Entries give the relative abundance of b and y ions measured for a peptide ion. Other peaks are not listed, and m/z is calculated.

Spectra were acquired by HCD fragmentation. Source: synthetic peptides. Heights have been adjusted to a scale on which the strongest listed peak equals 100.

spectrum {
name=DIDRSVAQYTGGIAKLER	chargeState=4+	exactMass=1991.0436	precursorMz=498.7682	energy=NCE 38
175.119  45 = y1+;
229.118  14 = b2+;
273.174  4 = y4++;
294.143  2 = b5++;
304.162  12 = y2+;
308.692  13 = y5++;
343.677  4 = b6++;
365.235  5 = y6++;
379.196  3 = b7++;
393.745  19 = y7++;
417.246  41 = y3+;
422.256  59 = y8++;
472.780  73 = y9++;
500.246  18 = b4+;
545.341  46 = y4+;
550.309  2 = y15+++;
554.311  31 = y10++;
575.280  2 = b10++;
587.278  41 = b5+;
588.651  8 = y16+++;
616.378  100 = y5+;
626.346  2 = y17+++;
653.859  4 = y12++;
686.347  50 = b6+;
729.462  8 = y6+;
757.384  40 = b7+;
786.483  24 = y7+;
843.505  72 = y8+;
885.442  21 = b8+;
944.552  38 = y9+;
1107.616  10 = y10+
}

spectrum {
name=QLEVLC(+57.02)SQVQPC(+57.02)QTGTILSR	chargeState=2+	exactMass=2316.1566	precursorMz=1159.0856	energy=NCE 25
175.119  4 = y1+;
242.150  4 = b2+;
262.151  9 = y2+;
371.193  7 = b3+;
375.235  11 = y3+;
470.261  9 = b4+;
488.319  4 = y4+;
583.345  6 = b5+;
589.367  1 = y5+;
646.388  6 = y6+;
743.376  5 = b6+;
747.436  6 = y7+;
830.408  2 = b7+;
867.917  2 = y15++;
875.495  2 = y8+;
924.459  2 = y16++;
958.466  8 = b8+;
973.993  1 = y17++;
1035.525  2 = y9+;
1057.535  18 = b9+;
1132.578  100 = y10+;
1185.593  25 = b10+;
1260.636  41 = y11+;
1359.705  16 = y12+;
1487.763  8 = y13+;
1574.796  14 = y14+;
1734.826  17 = y15+;
1847.910  10 = y16+;
1942.936  2 = b17+;
1946.979  2 = y17+
}

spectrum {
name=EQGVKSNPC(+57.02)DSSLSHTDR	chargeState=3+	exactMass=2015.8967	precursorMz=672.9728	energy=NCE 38
175.119  73 = y1+;
264.630  23 = y4++;
290.146  11 = y2+;
308.146  16 = y5++;
315.130  17 = b3+;
364.688  5 = y6++;
391.194  37 = y3+;
408.204  10 = y7++;
451.720  8 = y8++;
509.233  4 = y9++;
528.253  45 = y4+;
589.249  5 = y10++;
615.284  100 = y5+;
629.325  3 = b6+;
637.775  40 = y11++;
728.369  46 = y6+;
743.368  17 = b7+;
802.360  15 = y14++;
815.401  48 = y7+;
880.405  5 = y16++;
902.433  68 = y8+;
1000.452  5 = b9+;
1017.460  62 = y9+;
1177.490  19 = y10+;
1274.543  34 = y11+;
1475.618  5 = y13+
}

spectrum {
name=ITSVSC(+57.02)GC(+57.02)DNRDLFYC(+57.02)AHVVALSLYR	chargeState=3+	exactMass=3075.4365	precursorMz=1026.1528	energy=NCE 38
175.119  48 = y1+;
215.139  23 = b2+;
302.171  5 = b3+;
338.182  9 = y2+;
451.266  9 = y3+;
529.311  5 = y9++;
538.298  18 = y4+;
651.382  15 = y5+;
683.280  3 = b12++;
722.420  44 = y6+;
821.488  100 = y7+;
865.354  4 = b8+;
920.556  68 = y8+;
1049.039  18 = y17++;
1057.615  31 = y9+;
1128.652  21 = y10+;
1215.078  3 = y20++;
1288.683  16 = y11+;
1295.093  5 = y21++;
1338.609  7 = y22++;
1365.552  9 = b12+;
1451.746  8 = y12+;
1711.899  5 = y14+
}

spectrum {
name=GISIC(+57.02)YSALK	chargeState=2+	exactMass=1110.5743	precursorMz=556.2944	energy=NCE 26
147.113  5 = y1+;
171.113  27 = b2+;
258.145  19 = b3+;
260.197  3 = y2+;
331.234  4 = y3+;
371.184  9 = y6++;
371.229  1 = b4+;
418.266  7 = y4+;
427.726  8 = y7++;
471.242  16 = y8++;
527.784  1 = y9++;
531.260  1 = b5+;
581.329  17 = y5+;
741.360  89 = y6+;
852.392  1 = b8+;
854.444  24 = y7+;
941.476  100 = y8+;
965.476  1 = b9+
}

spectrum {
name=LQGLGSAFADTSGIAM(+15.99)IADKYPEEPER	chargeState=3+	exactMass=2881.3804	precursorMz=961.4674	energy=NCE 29
175.119  27 = y1+;
242.150  88 = b2+;
299.171  100 = b3+;
401.214  35 = y3+;
412.255  16 = b4+;
530.257  24 = y4+;
756.352  80 = y6+;
919.416  33 = y7+;
1019.475  25 = y18++;
1047.510  28 = y8+;
1054.994  45 = y19++;
1128.528  47 = y20++;
1162.537  17 = y9+;
1164.047  30 = y21++;
1177.073  12 = b23++;
1207.563  22 = y22++;
1233.575  23 = y10+;
1236.073  59 = y23++;
1290.120  21 = b25++;
1321.126  44 = y25++;
1346.659  13 = y11+
}

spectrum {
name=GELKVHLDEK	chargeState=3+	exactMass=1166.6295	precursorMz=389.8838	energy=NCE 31
147.113  90 = y1+;
187.071  89 = b2+;
276.155  100 = y2+;
321.166  16 = y5++;
332.692  15 = b6++;
370.701  17 = y6++;
389.235  15 = b7++;
391.182  41 = y3+;
434.748  51 = y7++;
446.748  82 = b8++;
491.290  61 = y8++;
504.266  63 = y4+;
511.269  10 = b9++;
555.811  11 = y9++;
641.325  63 = y5+;
664.378  25 = b6+;
740.394  84 = y6+;
868.489  11 = y7+
}

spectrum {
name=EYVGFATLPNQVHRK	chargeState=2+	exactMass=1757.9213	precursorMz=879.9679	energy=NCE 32
147.113  6 = y1+;
293.113  27 = b2+;
303.214  8 = y2+;
392.182  4 = b3+;
439.751  7 = y7++;
440.273  12 = y3+;
449.203  5 = b4+;
539.341  4 = y4+;
582.336  4 = y10++;
596.271  4 = b5+;
655.870  3 = y11++;
667.309  3 = b6+;
667.400  3 = y5+;
684.381  9 = y12++;
733.915  6 = y13++;
768.356  2 = b7+;
781.443  6 = y6+;
806.915  3 = b14++;
878.495  100 = y7+;
991.580  22 = y8+;
1092.627  39 = y9+;
1163.664  39 = y10+;
1310.733  7 = y11+;
1367.754  33 = y12+;
1466.823  6 = y13+
}

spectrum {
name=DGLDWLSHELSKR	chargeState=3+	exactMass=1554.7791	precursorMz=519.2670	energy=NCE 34
173.056  16 = b2+;
175.119  18 = y1+;
195.627  1 = y3++;
252.169  1 = y4++;
286.140  12 = b3+;
303.214  2 = y2+;
316.690  1 = y5++;
385.219  23 = y6++;
390.246  9 = y3+;
401.167  7 = b4+;
428.735  43 = y7++;
485.277  48 = y8++;
503.330  12 = y4+;
578.317  49 = y9++;
587.246  1 = b5+;
632.373  16 = y5+;
635.831  100 = y10++;
692.373  12 = y11++;
720.883  5 = y12++;
769.432  10 = y6+;
856.464  21 = y7+;
969.548  6 = y8+
}

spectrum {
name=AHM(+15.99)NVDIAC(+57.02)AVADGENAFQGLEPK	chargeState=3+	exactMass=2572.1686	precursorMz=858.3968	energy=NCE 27
147.113  19 = y1+;
244.166  100 = y2+;
373.208  35 = y3+;
434.703  10 = b8++;
514.718  28 = b9++;
543.314  33 = y5+;
550.237  49 = b10++;
599.771  18 = b11++;
635.289  7 = b12++;
671.372  21 = y6+;
684.277  16 = b6+;
773.381  8 = y15++;
797.361  32 = b7+;
818.441  50 = y7+;
868.398  36 = b8+;
878.375  24 = b17++;
889.478  22 = y8+;
1003.521  43 = y9+;
1028.429  20 = b9+;
1044.449  19 = b20++;
1099.466  52 = b10+;
1132.563  25 = y10+;
1165.512  15 = b22++;
1189.585  34 = y11+;
1198.534  38 = b11+;
1269.571  21 = b12+;
1304.612  53 = y12+;
1375.649  57 = y13+;
1474.717  10 = y14+
}